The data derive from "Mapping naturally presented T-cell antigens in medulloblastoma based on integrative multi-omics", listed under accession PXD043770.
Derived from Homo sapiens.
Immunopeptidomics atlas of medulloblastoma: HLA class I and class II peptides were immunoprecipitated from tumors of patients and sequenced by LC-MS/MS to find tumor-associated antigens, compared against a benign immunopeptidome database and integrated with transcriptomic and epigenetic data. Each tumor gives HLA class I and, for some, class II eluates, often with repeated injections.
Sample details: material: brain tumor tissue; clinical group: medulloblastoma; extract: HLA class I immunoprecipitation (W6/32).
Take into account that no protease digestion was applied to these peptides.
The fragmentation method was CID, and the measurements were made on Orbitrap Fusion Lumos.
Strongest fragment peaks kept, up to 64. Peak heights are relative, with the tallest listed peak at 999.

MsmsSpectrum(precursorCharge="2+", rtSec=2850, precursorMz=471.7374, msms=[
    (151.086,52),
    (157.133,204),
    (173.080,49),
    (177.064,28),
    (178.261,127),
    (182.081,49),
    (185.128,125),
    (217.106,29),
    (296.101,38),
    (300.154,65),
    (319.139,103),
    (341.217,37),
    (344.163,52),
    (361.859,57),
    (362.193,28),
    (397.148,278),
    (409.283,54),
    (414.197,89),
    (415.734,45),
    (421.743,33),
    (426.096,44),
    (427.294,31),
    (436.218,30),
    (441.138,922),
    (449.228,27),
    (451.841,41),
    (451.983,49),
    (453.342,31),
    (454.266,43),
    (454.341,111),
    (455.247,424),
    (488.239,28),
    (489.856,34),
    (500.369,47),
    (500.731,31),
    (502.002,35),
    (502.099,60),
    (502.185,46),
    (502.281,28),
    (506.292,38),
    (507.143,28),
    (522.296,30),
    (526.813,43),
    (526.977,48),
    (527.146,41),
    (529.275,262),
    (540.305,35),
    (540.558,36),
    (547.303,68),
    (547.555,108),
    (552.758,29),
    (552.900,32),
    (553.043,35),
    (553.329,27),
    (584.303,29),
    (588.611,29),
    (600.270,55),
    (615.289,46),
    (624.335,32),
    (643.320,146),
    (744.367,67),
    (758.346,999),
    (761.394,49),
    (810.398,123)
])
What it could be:
* AIDNPLHY | near certain
PTMs: none
Calculated monoisotopic mass: 941.4607 Da
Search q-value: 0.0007
Protein: CCR4-NOT transcription complex subunit 1 (CNOT1, A5YKK6)
Location: 94-101
Protein's organism: Homo sapiens
Observed mass: 941.460 Da
Fragment annotation:
182.081	y1
319.139	y2
529.275	y4
643.320	y5
758.346	y6
436.218	y7++
185.128	b2
300.154	b3
414.197	b4
624.335	b6
761.394	b7
744.367	b7-NH3
157.133	a2